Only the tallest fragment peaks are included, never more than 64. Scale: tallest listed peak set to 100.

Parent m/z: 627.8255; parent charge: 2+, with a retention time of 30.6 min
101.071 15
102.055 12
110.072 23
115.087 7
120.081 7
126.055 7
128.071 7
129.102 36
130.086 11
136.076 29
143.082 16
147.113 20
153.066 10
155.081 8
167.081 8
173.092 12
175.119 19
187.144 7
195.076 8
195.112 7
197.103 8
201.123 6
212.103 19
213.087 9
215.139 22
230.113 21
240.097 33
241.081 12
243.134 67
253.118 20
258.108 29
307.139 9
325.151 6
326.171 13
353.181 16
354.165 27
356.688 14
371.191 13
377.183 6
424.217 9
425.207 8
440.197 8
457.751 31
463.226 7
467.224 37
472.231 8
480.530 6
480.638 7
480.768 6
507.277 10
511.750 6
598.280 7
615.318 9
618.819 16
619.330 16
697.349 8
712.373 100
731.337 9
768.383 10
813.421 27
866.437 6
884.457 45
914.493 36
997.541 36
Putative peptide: QEIATPGNATPR
Chance of being right: 99%
Runners-up: none
Mods: none; Molecular formula: C52H87N17O19; Mass error: +0.0 ppm; Cleavages seen: 7 of 11; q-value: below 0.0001; Protein match: RNA helicase (Prp16, Q9VY54); Position in protein: 1203-1214; Protein's organism: Drosophila melanogaster; Precursor neutral mass: 1253.636 Da
Labelled peaks:
101.071 15 a1
102.055 12 imm E
110.072 23 ?
115.087 7 ?
120.081 7 ?
126.055 7 ?
128.071 7 ?
129.102 36 ?
130.086 11 ?
136.076 29 ?
143.082 16 ?
147.113 20 ?
153.066 10 ?
155.081 8 PG internal
167.081 8 ?
173.092 12 AT internal
175.119 19 y1
187.144 7 ?
195.076 8 ?
195.112 7 ?
197.103 8 ?
201.123 6 ?
212.103 19 ?
213.087 9 ?
215.139 22 EI-CO internal
230.113 21 a2
240.097 33 b2-H2O
241.081 12 b2-NH3
243.134 67 EI internal
253.118 20 ?
258.108 29 b2
307.139 9 ?
325.151 6 ?
326.171 13 ?
353.181 16 b3-H2O
354.165 27 b3-NH3
356.688 14 y7(2+)
371.191 13 b3
377.183 6 ?
424.217 9 b4-H2O
425.207 8 b4-NH3
440.197 8 ?
457.751 31 ?
463.226 7 ?
467.224 37 ?
472.231 8 ?
480.530 6 ?
480.638 7 ?
480.768 6 ?
507.277 10 ?
511.750 6 ?
598.280 7 ?
615.318 9 y6
618.819 16 prec-H2O(2+)
619.330 16 ?
697.349 8 b7
712.373 100 y7
731.337 9 ?
768.383 10 ?
813.421 27 y8
866.437 6 ?
884.457 45 y9
914.493 36 ?
997.541 36 y10

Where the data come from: Biological source: Drosophila melanogaster. Proteins were subjected to digestion with trypsin. Recorded with HCD fragmentation (instrument: Q Exactive).